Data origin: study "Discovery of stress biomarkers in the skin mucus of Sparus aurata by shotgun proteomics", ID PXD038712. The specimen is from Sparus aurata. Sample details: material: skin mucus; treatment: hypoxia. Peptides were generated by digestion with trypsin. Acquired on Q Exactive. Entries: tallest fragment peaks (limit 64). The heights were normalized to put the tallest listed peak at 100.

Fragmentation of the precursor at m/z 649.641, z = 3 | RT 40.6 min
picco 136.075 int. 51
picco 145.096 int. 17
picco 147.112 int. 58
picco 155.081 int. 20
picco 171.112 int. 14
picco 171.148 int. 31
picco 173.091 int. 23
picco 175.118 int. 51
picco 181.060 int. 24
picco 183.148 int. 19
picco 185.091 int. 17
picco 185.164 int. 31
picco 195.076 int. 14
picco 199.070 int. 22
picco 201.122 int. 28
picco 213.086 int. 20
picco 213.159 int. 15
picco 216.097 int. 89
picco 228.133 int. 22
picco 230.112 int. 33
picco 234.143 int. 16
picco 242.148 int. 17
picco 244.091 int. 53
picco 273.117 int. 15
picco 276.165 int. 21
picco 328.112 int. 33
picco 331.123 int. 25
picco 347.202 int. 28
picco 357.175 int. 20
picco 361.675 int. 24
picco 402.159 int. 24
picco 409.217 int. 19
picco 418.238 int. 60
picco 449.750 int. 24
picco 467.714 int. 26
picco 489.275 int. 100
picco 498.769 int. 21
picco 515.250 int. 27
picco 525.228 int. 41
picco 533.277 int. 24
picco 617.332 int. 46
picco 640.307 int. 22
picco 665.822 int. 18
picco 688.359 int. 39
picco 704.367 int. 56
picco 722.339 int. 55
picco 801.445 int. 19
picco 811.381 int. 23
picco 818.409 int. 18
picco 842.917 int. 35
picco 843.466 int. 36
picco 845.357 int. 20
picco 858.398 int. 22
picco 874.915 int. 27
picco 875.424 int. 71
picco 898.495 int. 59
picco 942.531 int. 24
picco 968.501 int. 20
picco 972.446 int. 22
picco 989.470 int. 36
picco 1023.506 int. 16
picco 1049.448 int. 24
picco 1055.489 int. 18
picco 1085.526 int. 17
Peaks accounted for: 175.118 y1; 276.165 y2; 347.202 y3; 418.238 y4; 489.275 y5; 617.332 y6; 704.367 y7; 818.409 y8; 875.424 y9; 989.470 y10; 216.097 b2; 273.117 b3; 402.159 b4; 845.357 b8; 858.398 y9-NH3; 972.446 y10-NH3; 1085.526 y11-NH3; 199.070 b2-NH3; 331.123 internal SQD; 357.175 internal QDL
Peptide candidates: {"SQGELSQDLNGNSQAAATR": "99%"}
Modifications: none
Theoretical neutral mass: 1945.9090 Da
Bond coverage: 14 of 18
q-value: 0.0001